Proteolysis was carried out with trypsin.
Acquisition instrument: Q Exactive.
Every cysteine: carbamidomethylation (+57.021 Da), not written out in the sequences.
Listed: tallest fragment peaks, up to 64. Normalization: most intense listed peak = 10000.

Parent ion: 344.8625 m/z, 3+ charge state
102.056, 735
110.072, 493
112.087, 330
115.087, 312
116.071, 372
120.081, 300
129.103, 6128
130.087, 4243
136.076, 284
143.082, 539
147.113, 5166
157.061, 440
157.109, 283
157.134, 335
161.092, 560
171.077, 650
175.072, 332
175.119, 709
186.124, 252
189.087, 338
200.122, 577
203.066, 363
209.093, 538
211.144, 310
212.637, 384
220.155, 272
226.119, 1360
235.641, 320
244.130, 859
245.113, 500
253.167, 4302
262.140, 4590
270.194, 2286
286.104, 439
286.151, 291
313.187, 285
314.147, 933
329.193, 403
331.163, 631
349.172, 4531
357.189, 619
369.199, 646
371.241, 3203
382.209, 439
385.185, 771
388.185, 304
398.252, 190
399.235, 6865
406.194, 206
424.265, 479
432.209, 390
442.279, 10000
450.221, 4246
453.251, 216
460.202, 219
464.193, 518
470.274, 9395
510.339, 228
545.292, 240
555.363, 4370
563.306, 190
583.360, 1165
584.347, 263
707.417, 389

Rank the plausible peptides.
{"IREALTSDK": "99%"}

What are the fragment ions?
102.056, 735 imm(E)
110.072, 493 none
112.087, 330 imm(R-17)
115.087, 312 none
116.071, 372 none
120.081, 300 none
129.103, 6128 y1-18
130.087, 4243 y1-17
136.076, 284 none
143.082, 539 none
147.113, 5166 y1
157.061, 440 none
157.109, 283 none
157.134, 335 none
161.092, 560 internal TS-28
171.077, 650 internal TS-18
175.072, 332 internal SD-28
175.119, 709 none
186.124, 252 none
189.087, 338 internal TS
200.122, 577 b3^2
203.066, 363 internal SD
209.093, 538 none
211.144, 310 none
212.637, 384 none
220.155, 272 none
226.119, 1360 none
235.641, 320 b4^2
244.130, 859 y2-18
245.113, 500 y2-17
253.167, 4302 b2-17
262.140, 4590 y2
270.194, 2286 b2
286.104, 439 none
286.151, 291 internal RE
313.187, 285 none
314.147, 933 none
329.193, 403 none
331.163, 631 y3-18
349.172, 4531 y3
357.189, 619 internal REA
369.199, 646 none
371.241, 3203 a3
382.209, 439 b3-17
385.185, 771 none
388.185, 304 none
398.252, 190 none
399.235, 6865 b3
406.194, 206 none
424.265, 479 none
432.209, 390 y4-18
442.279, 10000 a4
450.221, 4246 y4
453.251, 216 b4-17
460.202, 219 none
464.193, 518 none
470.274, 9395 b4
510.339, 228 none
545.292, 240 y5-18
555.363, 4370 a5
563.306, 190 y5
583.360, 1165 b5
584.347, 263 none
707.417, 389 none

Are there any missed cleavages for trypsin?
Total missed: 1 (after R2).

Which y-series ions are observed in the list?
y1, y2, y3, y4 and y5.

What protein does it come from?
Phosphate/phosphite/phosphonate ABC transporter, periplasmic binding protein (HMPREF9195_00024, A0AA87TFY4, Treponema medium), residues 299 to 307.

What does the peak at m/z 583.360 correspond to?
The peak at m/z 583.360 is b5: the first 5 residues (IREAL), charge 1+.